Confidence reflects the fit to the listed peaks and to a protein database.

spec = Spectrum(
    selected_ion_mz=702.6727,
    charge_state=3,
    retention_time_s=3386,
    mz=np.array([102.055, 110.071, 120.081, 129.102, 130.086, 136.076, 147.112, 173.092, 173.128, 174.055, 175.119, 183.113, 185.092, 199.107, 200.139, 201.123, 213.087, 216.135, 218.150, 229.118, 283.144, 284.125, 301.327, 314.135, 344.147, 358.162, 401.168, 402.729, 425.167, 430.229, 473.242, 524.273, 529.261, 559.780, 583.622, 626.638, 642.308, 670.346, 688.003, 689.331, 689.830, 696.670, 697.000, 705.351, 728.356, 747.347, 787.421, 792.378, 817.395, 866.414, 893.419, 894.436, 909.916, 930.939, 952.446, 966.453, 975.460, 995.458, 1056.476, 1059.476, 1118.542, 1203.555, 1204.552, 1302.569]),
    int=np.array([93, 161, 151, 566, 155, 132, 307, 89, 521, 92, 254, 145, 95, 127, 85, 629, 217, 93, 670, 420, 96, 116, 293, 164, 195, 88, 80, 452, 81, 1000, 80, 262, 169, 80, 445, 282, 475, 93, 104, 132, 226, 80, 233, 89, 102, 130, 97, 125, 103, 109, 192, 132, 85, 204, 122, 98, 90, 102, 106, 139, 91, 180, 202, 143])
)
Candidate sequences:
* VEEVRDAMENEMRTQLR - 99%
PTMs: none
Chemical formula: C84H144N28O31S2
Theoretical neutral mass: 2104.9994 Da
Share of listed intensity explained: 36%
Backbone bonds with an ion: 8 of 16
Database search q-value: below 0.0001
Species: Mus musculus
Fragment annotation: imm(E) at 102.055; y(1) at 175.119; a(2) at 201.123; b(2) at 229.118; b(3) at 358.162; y(6) 2+ at 402.729; y(8) 2+ at 524.273; y(14) 3+ at 583.622; y(15) 3+ at 626.638; y(11) 2+ at 689.830; precursor-H2O 3+ at 696.670; precursor-NH3 3+ at 697.000; b(6) at 728.356; y(12) 2+ at 747.347; y(6)-NH3 at 787.421; y(14)-NH3 2+ at 866.414; b(15) 2+ at 909.916; y(15)-NH3 2+ at 930.939; b(16) 2+ at 966.453; y(16)-NH3 2+ at 995.458; b(9) at 1059.476; b(11) at 1302.569

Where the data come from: Species: Mus musculus. The proteins were cleaved with trypsin. The peptide ions were fragmented by HCD; the mass spectrometer was Q Exactive HF.